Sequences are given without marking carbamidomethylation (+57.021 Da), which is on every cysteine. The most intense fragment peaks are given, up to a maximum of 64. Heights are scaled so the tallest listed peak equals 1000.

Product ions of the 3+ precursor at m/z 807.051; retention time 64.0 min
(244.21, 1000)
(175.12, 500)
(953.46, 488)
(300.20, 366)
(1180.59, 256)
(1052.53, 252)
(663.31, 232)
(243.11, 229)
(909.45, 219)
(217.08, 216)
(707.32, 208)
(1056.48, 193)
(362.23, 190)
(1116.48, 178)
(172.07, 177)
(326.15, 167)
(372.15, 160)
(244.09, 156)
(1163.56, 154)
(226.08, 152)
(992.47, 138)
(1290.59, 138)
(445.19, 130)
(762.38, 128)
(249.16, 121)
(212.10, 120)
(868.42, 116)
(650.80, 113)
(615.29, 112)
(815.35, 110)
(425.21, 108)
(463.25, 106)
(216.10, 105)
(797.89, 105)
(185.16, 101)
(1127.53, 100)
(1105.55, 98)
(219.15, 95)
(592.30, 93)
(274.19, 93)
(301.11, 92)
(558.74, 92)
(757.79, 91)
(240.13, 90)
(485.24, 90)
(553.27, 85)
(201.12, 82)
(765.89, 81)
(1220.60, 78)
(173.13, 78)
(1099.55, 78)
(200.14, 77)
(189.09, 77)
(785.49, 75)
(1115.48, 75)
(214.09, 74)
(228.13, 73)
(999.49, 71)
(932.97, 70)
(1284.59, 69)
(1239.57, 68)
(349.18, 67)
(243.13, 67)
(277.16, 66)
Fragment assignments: y8 953.46, y10 1180.59, y9 1052.53, b3 243.11, y6 707.32, b2 172.07, internal PNN 326.15, b4 372.15, y10-NH3 1163.56, b3-NH3 226.08, internal ELSD 445.19, b8 815.35, internal PNNV 425.21, y4 463.25, y5 592.30, b5 485.24, internal PNNVQ 553.27, b12 1239.57
Best candidate: NGAELSDQPNNVQVFVDETSQK
Posterior probability: 99%
Mods: none
Molecular formula: C101H159N29O40
Intensity explained: 32%
Bonds covered: 11 of 21
Observed mass: 2418.131 Da
Residues whose order the peaks leave open: N1-G2, S6-Q8, P9-V12, F15-V16, T19-K22

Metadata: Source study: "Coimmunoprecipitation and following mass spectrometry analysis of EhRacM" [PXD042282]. Species sampled: Entamoeba histolytica HM-1:IMSS. Conditions of this sample: strain: HM-1:IMSS; material: trophozoites; genotype: empty vector (pEhEx-HA mock); treatment: DSP crosslinking; medium: BIS medium; extract: anti-HA co-immunoprecipitation eluate. Enzyme used for proteolysis: trypsin. Instrument used: Orbitrap Fusion Lumos.